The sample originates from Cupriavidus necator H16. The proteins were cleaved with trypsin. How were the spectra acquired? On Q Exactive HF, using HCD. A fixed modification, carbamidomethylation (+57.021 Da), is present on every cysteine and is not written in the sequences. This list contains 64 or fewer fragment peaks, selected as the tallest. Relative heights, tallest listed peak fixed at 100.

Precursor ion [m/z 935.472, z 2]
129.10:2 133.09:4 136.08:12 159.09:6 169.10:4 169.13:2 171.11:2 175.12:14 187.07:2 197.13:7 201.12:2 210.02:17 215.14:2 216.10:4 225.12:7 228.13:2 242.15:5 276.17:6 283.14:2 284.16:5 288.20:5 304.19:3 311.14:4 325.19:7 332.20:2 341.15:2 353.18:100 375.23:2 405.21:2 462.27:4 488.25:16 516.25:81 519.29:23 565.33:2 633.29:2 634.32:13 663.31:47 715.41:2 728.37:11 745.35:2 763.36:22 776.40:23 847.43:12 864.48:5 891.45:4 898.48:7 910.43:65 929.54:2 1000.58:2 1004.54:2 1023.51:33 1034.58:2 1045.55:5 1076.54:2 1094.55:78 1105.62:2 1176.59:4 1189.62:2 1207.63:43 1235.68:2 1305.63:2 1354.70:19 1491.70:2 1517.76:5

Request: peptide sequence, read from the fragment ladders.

A neutral mass of 1868.929 Da follows from the precursor at m/z 935.472 with charge 2+.

y fragments, read from the C-terminus, starting with one water and one proton (19.018):
y1 175.12: +156.10 = R
y2 276.17: +101.05 = T
y3 375.23: +99.06 = V
y4 462.27: +87.04 = S
y5 519.29: +57.02 = G
y6 634.32: +115.03 = D
y7 763.36: +129.04 = E
y8 910.43: +147.07 = F
y9 1023.51: +113.08 = L/I
y10 1094.55: +71.04 = A
y11 1207.63: +113.08 = L/I
y12 1354.70: +147.07 = F
y13 1517.76: +163.06 = Y
Last y ion to whole peptide (MH+): 352.18 = residues left unassigned

Reading from the N-terminal end, the b series starts at a proton (1.007):
b(n) 225.12: +224.11 = residues left unassigned
b(n) 353.18: +128.06 = Q
b(n) 516.25: +163.07 = Y
b(n) 663.31: +147.06 = F
b(n) 776.40: +113.09 = L/I
b(n) 847.43: +71.03 = A

These singly charged ions give only part of the sequence: [gap 224.11]QYFLALFEDGSVTR. Leu and Ile weigh the same, so both are written L.

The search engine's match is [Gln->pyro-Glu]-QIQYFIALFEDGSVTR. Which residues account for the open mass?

- [Gln->pyro-Glu]-QI: calculated 224.116, observed 224.11
Peptide mass: 1868.931 Da (calculated).

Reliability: near certain
Assignments: immonium Y (136.08), y1 (175.12), a2 (197.13), int(VT) (201.12), b2 (225.12), int(IQ) (242.15), y2 (276.17), int(YF-CO) (283.14), int(YF) (311.14), a3 (325.19), int(FIA) (332.20), b3 (353.18), y3 (375.23), y4 (462.27), a4 (488.25), b4 (516.25), y5 (519.29), y6 (634.32), b5 (663.31), y7-H2O (745.35), y7 (763.36), b6 (776.40), b7 (847.43), y8 (910.43), y9 (1023.51), y10-H2O (1076.54), y10 (1094.55), y11-H2O (1189.62), y11 (1207.63), y12 (1354.70), y13 (1517.76)